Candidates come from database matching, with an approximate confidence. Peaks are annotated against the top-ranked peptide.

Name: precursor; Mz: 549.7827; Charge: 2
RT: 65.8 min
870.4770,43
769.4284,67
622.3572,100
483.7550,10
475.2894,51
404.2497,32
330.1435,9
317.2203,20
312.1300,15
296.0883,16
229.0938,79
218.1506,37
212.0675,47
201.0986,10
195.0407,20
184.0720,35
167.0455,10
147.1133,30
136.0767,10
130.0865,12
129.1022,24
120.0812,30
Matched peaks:
* 147.1133 = y1 +K
* 218.1506 = y2 +A
* 317.2203 = y3 +V
* 404.2497 = y4 +S
* 475.2894 = y5 +A
* 622.3572 = y6 +F
* 769.4284 = y7 +F
* 870.4770 = y8 +T
* 229.0938 = b2 +NN
* 330.1435 = b3 +T
* 129.1022 = y1-H2O
* 130.0865 = y1-NH3
* 483.7550 = y9-H2O 2+
* 212.0675 = b2-NH3
* 312.1300 = b3-H2O
* 201.0986 = a2
* 120.0812 = F immonium
Hits:
  NNTFFASVAK [0.99]
PTMs: none; Formula: C50H75N13O15; Theoretical neutral mass: 1097.5506 Da; Precursor mass error: +0.3 ppm; Bond coverage: 8 of 9; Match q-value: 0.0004; From protein: Medium-chain specific acyl-CoA dehydrogenase, mitochondrial (BV898_17303, A0A9X6NHU5); Position in protein: 359-368; Species: Hypsibius exemplaris; Measured neutral mass: 1097.551 Da; Order not shown by the fragments: none

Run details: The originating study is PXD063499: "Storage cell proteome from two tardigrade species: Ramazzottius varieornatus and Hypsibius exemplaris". The study covers Ramazzottius varieornatus and Hypsibius exemplaris. Conditions of this sample: material: storage cells; treatment: starved 48 h. The digestion used trypsin. Acquisition details: instrument Orbitrap Exploris 480, fragmentation HCD.